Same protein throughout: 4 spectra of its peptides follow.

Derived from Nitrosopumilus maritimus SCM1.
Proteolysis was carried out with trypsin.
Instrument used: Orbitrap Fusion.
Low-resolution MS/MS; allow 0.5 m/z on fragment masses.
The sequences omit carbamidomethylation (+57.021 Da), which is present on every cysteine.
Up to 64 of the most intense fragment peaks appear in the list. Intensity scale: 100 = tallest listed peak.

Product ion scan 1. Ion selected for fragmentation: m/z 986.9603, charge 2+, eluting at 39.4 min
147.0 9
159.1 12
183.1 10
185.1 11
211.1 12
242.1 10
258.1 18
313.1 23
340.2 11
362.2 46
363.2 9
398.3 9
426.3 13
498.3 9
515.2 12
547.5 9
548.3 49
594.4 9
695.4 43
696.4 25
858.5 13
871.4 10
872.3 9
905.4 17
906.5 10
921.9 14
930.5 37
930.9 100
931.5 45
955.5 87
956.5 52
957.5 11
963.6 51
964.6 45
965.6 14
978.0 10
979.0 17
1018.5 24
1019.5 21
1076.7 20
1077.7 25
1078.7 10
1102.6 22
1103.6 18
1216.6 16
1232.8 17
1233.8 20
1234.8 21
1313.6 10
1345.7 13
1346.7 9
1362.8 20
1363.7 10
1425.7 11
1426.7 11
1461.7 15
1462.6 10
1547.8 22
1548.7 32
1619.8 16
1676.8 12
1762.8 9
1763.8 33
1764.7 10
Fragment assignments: 147.0 (y1 +K) | 362.2 (y3 +SQ) | 548.3 (y4 +W) | 695.4 (y5 +F) | 858.5 (y6 +Y) | 955.5 (y7 +P) | 1102.6 (y8 +F) | 1216.6 (y9 +N) | 1345.7 (y10 +E) | 1547.8 (y12 +SD) | 1762.8 (y15 +SGA) | 930.5 (y16^2 +P) | 211.1 (b2 +IP) | 426.3 (b5 +SGA) | 871.4 (b9) | 1018.5 (b10 +F) | 1425.7 (b13 +PYF) | 258.1 (y2-NH3) | 183.1 (a2) | 398.3 (a5) | 978.0 (parent-H2O^2) | 159.1 (immonium W) | 363.2 (y3 13C) | 696.4 (y5 13C) | 956.5 (y7 13C) | 1103.6 (y8 13C) | 1346.7 (y10 13C) | 1426.7 (b13 13C)
Suggested sequence: IPSGASDENFPYFWSQK
P(correct): 99%

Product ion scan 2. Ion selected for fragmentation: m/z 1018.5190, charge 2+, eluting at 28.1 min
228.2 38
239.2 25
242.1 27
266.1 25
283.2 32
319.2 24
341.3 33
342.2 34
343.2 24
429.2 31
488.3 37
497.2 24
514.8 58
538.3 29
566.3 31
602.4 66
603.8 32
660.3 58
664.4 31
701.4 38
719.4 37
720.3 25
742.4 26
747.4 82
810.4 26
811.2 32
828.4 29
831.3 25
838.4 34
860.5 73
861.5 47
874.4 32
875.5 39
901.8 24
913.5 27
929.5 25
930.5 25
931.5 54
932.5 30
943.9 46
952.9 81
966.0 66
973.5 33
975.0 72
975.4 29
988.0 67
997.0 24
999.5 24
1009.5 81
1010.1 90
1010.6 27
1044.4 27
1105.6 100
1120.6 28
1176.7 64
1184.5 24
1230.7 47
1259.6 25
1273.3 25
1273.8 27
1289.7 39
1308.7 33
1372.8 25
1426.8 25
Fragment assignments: 488.3 (y4) | 602.4 (y5 +N) | 701.4 (y6 +V) | 838.4 (y7 +H) | 1105.6 (y10 +PAV) | 1176.7 (y11 +A) | 1289.7 (y12 +L) | 1426.8 (y13 +H) | 747.4 (b6) | 860.5 (b7 +L) | 931.5 (b8 +A) | 514.8 (b9^2 +P) | 913.5 (b8-H2O) | 283.2 (a2) | 719.4 (a6) | 1009.5 (parent-H2O^2) | 861.5 (b7 13C) | 932.5 (b8 13C)
Suggested sequence: YFLDAHLAPAVHVNPDEK
P(correct): 99%

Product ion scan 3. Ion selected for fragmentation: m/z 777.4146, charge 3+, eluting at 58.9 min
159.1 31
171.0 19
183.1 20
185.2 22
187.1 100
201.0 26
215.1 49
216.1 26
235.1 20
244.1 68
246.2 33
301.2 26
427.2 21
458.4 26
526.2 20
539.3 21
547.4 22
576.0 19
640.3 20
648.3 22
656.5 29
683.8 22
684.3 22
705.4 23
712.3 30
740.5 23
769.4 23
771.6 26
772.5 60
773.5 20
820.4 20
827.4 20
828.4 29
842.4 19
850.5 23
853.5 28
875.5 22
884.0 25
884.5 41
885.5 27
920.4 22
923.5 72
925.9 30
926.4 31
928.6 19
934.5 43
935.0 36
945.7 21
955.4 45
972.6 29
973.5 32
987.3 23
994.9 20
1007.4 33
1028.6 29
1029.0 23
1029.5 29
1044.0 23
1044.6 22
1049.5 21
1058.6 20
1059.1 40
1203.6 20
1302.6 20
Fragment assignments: 244.1 (y2 +PK) | 458.4 (y4 +TL) | 684.3 (y12^2) | 827.4 (y15^2 +TGE) | 884.0 (y16^2 +L) | 934.5 (y17^2 +T) | 1058.6 (y19^2 +TF) | 215.1 (b2 +TL) | 987.3 (b18^2) | 1044.0 (b19^2 +L) | 187.1 (a2) | 526.2 (b10^2 or y9^2) | 640.3 (y11^2 or b12^2) | 771.6 (parent-H2O^3)
Suggested sequence: TLTFTLTGESNNEHLTITLPK
P(correct): 99%

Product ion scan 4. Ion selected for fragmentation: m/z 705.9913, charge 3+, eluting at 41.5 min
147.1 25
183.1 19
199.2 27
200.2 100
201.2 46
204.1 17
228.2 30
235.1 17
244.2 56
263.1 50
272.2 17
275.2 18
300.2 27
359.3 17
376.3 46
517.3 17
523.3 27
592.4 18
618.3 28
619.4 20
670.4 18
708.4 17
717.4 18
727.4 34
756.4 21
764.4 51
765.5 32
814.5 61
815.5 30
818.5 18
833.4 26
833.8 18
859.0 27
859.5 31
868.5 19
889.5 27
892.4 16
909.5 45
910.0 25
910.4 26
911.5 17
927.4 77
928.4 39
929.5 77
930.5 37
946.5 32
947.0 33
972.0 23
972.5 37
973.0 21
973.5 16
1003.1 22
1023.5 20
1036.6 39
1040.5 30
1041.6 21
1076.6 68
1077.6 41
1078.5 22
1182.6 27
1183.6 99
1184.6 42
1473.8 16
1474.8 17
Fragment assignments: 147.1 (y1 +K) | 204.1 (y2 +G) | 275.2 (y3 +A) | 376.3 (y4 +T) | 523.3 (y5 +F) | 670.4 (y6 +F) | 727.4 (y7 +G) | 814.5 (y8 +S) | 929.5 (y9 +D) | 1076.6 (y10 +F) | 199.2 (b2 +TP) | 300.2 (b3 +T) | 756.4 (b7) | 927.4 (b9 +NG) | 1040.5 (b10 +L) | 359.3 (y4-NH3) | 1023.5 (b10-NH3) | 272.2 (a3) | 815.5 (y8 13C) | 928.4 (b9 13C) | 930.5 (y9 13C) | 1041.6 (b10 13C) | 1077.6 (y10 13C)
Suggested sequence: TPTPDDENGLFDSGFFTAGK
P(correct): 99%

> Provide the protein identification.
Blue (type 1) copper domain-containing protein (Nmar_0918, A9A2A3).

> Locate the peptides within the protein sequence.
IPSGASDENFPYFWSQK (30-46), TPTPDDENGLFDSGFFTAGK (85-104), YFLDAHLAPAVHVNPDEK (160-177), TLTFTLTGESNNEHLTITLPK (178-198).

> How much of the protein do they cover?
Covered residues: 76/280 (27%).